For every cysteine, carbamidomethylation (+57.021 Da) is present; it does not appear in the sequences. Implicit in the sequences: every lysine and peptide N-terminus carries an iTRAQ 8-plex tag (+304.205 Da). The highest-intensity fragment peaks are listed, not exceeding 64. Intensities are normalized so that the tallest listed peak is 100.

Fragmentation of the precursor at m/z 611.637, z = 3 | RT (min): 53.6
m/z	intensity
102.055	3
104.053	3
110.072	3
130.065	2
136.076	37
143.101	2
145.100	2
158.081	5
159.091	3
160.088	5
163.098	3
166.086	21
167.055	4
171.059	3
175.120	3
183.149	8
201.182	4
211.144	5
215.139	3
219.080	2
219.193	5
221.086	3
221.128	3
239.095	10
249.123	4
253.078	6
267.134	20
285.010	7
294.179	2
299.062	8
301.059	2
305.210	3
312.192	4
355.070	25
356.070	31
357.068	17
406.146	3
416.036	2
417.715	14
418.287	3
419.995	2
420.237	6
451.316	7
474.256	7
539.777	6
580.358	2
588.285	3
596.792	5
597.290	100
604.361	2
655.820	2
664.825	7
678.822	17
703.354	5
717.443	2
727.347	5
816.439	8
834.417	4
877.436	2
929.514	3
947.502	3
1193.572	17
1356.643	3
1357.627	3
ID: REEDLMDYPLTF
Probability correct: 99%
Calculated monoisotopic mass: 1831.8969 Da | Intensity explained: 57% | Bonds covered: 8 of 11 | Measured neutral mass: 1831.889 Da | Specificity: one end was not made by the enzyme
Ions assigned: 166.086 y1; 267.134 y2; 834.417 b4; 417.715 b4²⁺; 947.502 b5; 474.256 b5²⁺; 539.777 b6²⁺; 1193.572 b7; 597.290 b7²⁺; 1356.643 b8; 678.822 b8²⁺; 727.347 b9²⁺; 249.123 y2-H2O; 588.285 b7-H2O²⁺; 183.149 int PL-CO; 211.144 int PL; 215.139 int LT; 294.179 int PLT-H2O; 312.192 int PLT; 102.055 immonium E; 104.053 immonium M; 136.076 immonium Y; 305.210 tag ion

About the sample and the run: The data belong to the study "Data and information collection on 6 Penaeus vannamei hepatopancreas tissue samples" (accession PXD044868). Species of origin: Penaeus vannamei. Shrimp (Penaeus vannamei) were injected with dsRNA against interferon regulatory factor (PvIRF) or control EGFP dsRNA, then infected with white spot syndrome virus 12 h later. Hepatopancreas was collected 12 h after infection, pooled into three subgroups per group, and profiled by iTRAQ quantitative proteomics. The sample: material: hepatopancreas; treatment: white spot syndrome virus infection; time: 12 h post infection. Digested with trypsin. The mass spectrometer was Q Exactive HF.